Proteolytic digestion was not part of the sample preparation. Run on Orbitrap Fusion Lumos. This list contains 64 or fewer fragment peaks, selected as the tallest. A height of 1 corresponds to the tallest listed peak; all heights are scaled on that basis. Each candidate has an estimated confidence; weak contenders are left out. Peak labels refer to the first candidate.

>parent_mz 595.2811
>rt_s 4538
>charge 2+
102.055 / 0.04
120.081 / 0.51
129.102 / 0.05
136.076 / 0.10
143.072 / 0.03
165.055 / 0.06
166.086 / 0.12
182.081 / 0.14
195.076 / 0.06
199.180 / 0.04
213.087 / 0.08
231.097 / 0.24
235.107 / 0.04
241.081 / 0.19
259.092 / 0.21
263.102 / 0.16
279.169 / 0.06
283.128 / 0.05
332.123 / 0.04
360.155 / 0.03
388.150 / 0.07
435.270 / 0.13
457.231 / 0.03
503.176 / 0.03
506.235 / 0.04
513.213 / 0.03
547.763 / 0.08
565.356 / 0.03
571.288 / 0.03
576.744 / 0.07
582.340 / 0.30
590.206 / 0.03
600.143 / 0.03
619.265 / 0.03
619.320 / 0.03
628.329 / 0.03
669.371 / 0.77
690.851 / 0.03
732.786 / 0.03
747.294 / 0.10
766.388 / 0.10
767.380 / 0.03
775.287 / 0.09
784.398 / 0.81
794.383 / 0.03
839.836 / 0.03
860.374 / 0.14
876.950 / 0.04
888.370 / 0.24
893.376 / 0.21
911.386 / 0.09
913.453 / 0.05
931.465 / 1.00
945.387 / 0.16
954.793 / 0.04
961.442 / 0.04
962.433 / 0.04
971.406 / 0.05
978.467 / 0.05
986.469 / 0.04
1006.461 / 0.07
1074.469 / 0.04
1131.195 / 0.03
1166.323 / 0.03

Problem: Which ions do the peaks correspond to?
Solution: y1 +F 166.086, y2 +I 279.169, y3 +R 435.270, y4 +F 582.340, y5 +S 669.371, y6 +D 784.398, y7 +F 931.465, b2 +EE 259.092, b7 911.386, y6-H2O 766.388, y7-H2O 913.453, y7-H2O 2+ 457.231, b2-H2O 241.081, b3-H2O 388.150, b4-H2O 503.176, b5-H2O 590.206, b7-H2O 893.376, b8-H2O 1006.461, a1 102.055, a2 231.097, int(SF) 235.107, int(FD) 263.102, int(DSFR) 506.235, immonium F 120.081

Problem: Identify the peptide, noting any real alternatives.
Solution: EEFDSFRIF
Confidence in the match: high, 99%